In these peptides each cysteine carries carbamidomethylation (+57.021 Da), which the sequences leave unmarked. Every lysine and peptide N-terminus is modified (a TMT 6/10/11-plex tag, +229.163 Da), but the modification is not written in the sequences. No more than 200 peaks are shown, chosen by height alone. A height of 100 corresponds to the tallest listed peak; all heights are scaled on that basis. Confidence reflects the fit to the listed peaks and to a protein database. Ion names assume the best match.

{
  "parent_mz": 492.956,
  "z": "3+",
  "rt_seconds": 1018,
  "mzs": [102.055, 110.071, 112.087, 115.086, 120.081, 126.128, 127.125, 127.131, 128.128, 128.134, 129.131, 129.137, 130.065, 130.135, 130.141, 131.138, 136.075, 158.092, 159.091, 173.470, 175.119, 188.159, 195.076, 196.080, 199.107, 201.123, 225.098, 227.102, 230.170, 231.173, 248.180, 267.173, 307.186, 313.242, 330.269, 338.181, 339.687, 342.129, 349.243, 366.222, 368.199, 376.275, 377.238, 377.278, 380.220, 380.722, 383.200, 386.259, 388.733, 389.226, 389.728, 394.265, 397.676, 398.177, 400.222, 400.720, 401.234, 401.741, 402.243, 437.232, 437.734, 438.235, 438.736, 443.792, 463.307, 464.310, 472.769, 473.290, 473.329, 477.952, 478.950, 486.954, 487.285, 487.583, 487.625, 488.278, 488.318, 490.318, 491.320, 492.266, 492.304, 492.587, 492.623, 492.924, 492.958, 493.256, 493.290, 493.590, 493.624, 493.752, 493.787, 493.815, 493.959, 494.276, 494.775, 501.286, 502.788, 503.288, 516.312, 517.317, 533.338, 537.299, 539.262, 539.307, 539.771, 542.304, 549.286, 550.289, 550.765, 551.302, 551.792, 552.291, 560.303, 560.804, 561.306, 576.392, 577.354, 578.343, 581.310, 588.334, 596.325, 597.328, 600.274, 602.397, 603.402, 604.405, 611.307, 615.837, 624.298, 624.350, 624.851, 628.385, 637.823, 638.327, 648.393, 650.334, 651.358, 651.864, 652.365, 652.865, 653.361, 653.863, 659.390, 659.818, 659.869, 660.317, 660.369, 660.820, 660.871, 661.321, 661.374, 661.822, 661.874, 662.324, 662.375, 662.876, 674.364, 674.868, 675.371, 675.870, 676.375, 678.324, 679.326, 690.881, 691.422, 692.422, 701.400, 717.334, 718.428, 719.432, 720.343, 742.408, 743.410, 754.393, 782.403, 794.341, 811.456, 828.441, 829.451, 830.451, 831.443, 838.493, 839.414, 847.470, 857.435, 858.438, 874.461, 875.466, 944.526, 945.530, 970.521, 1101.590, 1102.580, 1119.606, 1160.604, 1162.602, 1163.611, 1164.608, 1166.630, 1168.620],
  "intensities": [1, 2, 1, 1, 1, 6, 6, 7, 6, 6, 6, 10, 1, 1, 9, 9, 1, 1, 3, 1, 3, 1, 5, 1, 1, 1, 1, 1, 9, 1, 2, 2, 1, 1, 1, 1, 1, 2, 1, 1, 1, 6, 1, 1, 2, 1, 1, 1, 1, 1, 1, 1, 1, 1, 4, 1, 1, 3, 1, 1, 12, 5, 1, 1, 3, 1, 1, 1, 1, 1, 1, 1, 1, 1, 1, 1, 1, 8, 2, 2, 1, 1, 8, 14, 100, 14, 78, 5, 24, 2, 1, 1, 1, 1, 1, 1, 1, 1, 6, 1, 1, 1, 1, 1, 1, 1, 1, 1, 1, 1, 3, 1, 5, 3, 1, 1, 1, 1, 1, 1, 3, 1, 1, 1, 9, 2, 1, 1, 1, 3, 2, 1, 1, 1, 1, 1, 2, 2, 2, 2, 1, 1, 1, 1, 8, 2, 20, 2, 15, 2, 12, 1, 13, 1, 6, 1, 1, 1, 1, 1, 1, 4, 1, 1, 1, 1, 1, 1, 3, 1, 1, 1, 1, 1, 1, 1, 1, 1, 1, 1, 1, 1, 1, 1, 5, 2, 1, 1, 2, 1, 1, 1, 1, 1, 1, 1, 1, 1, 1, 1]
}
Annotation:
102.055 immonium E
112.087 immonium R-NH3
120.081 immonium F
126.128 reporter ion
127.125 reporter ion
127.131 reporter ion
128.128 reporter ion
128.134 reporter ion
129.131 reporter ion
129.137 reporter ion
130.135 reporter ion
130.141 reporter ion
131.138 reporter ion
230.170 tag ion
231.173 tag ion 13C
267.173 b2++
307.186 b3-NH3++
342.129 int(PED)
349.243 a1
376.275 y1
377.238 b1
377.278 y1 13C
380.220 b4++
380.722 b4++ 13C
383.200 int(RPE)
437.734 b5++
438.235 b5++ 13C
438.736 b5++ 13C2
472.769 y6++
473.290 y2-NH3
486.954 prec-H2O+++
487.285 prec-NH3+++
490.318 y2
491.320 y2 13C
492.958 prec+++
493.290 prec+++ 13C
493.624 prec+++ 13C2
516.312 b2-NH3
517.317 b2-NH3 13C
533.338 b2
542.304 y7-NH3++
551.302 b7++
602.397 a3
603.402 y3
604.405 y3 13C
701.400 y4-NH3
718.428 y4
719.432 y4 13C
742.408 b4-NH3
743.410 b4-NH3 13C
830.451 y5-NH3
847.470 y5
857.435 b5-NH3
858.438 b5-NH3 13C
874.461 b5
875.466 b5 13C
944.526 y6
945.530 y6 13C
970.521 b6-NH3
1101.590 b7
Best hit: FRPEDLNK 0.99
Theoretical neutral mass: 1475.8502 Da; Explained intensity: 59%; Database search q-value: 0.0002; Species: Chaetomium thermophilum; Precursor neutral mass: 1475.846 Da; Stretches of unproven order: none

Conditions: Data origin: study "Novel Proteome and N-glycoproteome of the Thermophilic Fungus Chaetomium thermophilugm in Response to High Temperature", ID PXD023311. organism=Thermochaetoides thermophila. Recorded for this sample: strain: CGMCC 3.17990; material: mycelium; medium: CCM medium; time: 3 days growth; temperature: 30, 50 and 55 °C mixed in one TMT set; fraction: 9. Cleaved with trypsin. The instrument was Q Exactive Plus, and the fragmentation method was HCD.